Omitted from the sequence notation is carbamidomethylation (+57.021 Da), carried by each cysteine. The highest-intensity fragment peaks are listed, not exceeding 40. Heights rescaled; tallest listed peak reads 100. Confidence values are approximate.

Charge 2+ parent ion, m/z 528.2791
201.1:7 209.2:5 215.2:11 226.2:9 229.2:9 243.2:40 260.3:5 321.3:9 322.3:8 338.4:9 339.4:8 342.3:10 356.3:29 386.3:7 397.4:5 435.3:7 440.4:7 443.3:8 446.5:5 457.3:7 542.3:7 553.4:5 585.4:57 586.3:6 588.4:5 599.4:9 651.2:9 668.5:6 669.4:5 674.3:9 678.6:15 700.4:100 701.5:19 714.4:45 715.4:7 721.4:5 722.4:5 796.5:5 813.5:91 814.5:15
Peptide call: IEVEAGPANR
Confidence: 99%
PTMs: none
Formula: C44H74N14O16
Intensity explained: 54%
Bond coverage: 5 of 9
Source protein: TlyA family rRNA (Cytidine-2'-O)-methyltransferase (B9G79_17320, A0A1Z3NCM3)
Position in protein: 58-67
Taxon: Bdellovibrio bacteriovorus
Precursor neutral mass: 1054.544 Da
Interpreted peaks:
215.2 → a2
226.2 → b2-NH3
243.2 → b2
342.3 → b3
440.4 → y4-NH3
443.3 → a4
457.3 → y4
542.3 → b5
585.4 → y6
586.3 → y6 iso1
599.4 → b6
668.5 → a7
714.4 → y7
715.4 → y7 iso1
796.5 → y8-NH3
813.5 → y8
814.5 → y8 iso1

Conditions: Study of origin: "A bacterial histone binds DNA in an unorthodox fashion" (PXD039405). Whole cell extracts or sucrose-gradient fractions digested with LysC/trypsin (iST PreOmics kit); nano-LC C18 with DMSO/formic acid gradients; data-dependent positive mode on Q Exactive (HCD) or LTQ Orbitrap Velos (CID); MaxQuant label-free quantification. Experimental condition: organism: Bdellovibrio bacteriovorus; material: cells; extract: sucrose gradient top fraction (soluble cytosolic proteins); method: LTQ Orbitrap Velos, CID, 120 min stepped gradient. The proteins were cleaved with trypsin. Fragmentation type: CID. MS2 resolution: low (0.5 m/z tolerance).